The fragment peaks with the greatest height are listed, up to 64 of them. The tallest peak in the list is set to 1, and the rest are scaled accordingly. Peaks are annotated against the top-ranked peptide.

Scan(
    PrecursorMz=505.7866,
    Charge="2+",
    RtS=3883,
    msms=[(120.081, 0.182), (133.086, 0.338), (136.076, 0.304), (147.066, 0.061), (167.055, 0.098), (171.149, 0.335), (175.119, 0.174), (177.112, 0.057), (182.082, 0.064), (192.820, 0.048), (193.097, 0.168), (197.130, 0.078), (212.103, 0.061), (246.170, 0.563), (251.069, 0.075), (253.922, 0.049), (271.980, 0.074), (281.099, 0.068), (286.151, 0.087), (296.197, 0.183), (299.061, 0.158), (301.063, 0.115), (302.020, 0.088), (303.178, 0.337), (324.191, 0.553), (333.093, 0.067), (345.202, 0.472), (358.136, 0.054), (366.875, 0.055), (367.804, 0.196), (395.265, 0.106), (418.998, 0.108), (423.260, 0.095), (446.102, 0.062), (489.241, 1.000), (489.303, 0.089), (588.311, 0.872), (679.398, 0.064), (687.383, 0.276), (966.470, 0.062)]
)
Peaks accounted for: y1 at 175.119, y2 at 303.178, y4 at 489.241, y5 at 588.311, y6 at 687.383, b3 at 324.191, b4 at 423.260, y2-NH3 at 286.151, a2 at 197.130, a3 at 296.197, a4 at 395.265
Call: [Gln->pyro-Glu]-QLVVVGEQR [0.98]
Modified residues: cyclisation to pyroglutamate on the N-terminus
Monoisotopic mass: 1009.5556 Da
Share of listed intensity explained: 48%
Bonds covered: 5 of 8
Protein match: RCR-type E3 ubiquitin transferase (PTSG_11546, F2TVK2)
Residues: 1799-1807
Neutral mass: 1009.559 Da

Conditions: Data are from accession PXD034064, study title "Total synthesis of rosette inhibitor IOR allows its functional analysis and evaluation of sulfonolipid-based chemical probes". The digestion used trypsin.